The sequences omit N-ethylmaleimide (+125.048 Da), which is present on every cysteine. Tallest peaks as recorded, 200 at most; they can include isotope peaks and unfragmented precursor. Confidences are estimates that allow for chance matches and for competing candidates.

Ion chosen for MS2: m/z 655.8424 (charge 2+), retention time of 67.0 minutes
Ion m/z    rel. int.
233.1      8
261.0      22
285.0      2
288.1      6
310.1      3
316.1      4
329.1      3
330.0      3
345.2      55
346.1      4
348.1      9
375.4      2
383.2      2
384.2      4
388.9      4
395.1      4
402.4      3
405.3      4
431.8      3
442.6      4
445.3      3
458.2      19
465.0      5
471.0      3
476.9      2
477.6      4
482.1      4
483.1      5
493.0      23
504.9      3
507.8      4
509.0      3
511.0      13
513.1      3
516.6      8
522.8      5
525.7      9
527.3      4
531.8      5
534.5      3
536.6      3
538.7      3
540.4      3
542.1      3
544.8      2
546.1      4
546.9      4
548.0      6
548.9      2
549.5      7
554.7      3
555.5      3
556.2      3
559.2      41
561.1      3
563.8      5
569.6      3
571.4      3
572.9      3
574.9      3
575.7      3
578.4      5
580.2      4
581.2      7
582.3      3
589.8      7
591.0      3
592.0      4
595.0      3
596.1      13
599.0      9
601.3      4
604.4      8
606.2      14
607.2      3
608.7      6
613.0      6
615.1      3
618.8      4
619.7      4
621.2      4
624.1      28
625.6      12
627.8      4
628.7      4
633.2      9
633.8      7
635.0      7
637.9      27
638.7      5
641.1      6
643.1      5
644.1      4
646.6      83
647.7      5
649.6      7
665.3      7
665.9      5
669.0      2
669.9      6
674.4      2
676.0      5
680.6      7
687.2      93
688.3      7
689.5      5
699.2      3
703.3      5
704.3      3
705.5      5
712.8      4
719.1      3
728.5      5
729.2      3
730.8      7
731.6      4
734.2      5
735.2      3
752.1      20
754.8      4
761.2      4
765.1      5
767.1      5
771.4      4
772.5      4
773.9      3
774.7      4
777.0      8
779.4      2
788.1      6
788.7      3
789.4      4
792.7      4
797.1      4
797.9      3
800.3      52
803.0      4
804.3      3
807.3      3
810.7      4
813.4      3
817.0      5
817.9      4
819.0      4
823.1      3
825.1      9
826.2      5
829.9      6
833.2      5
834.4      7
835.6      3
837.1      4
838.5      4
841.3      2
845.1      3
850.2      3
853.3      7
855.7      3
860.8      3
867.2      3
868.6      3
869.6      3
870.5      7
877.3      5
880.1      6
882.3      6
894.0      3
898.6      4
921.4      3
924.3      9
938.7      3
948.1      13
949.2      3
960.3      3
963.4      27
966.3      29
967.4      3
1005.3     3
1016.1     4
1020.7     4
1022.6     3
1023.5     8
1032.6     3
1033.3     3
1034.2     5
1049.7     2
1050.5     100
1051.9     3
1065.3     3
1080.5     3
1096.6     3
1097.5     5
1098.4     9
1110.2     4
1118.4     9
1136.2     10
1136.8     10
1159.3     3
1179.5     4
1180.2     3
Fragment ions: {"288.1": "y2", "345.2": "y3", "458.2": "y4", "559.2": "y5", "687.2": "y6", "800.3": "y7", "963.4": "y8", "1050.5": "y9", "525.7": "y9^2", "261.0": "b2", "348.1": "b3", "511.0": "b4", "624.1": "b5", "752.1": "b6", "853.3": "b7", "966.3": "b8", "493.0": "b4-H2O", "606.2": "b5-H2O", "1118.4": "b10-H2O", "596.1": "a5", "646.6": "precursor-H2O^2", "607.2": "b5-H2O isotope", "688.3": "y6 isotope", "967.4": "b8 isotope"}
Peptide call: MESYIQTLGIR - 0.99
Mods: none
Error: +0.2 ppm
Matched intensity: 47%
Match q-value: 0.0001

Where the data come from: The protease used was trypsin. The instrument in this experiment was Orbitrap Fusion Lumos; ions were fragmented by CID. Low-resolution MS/MS; allow 0.5 m/z on fragment masses.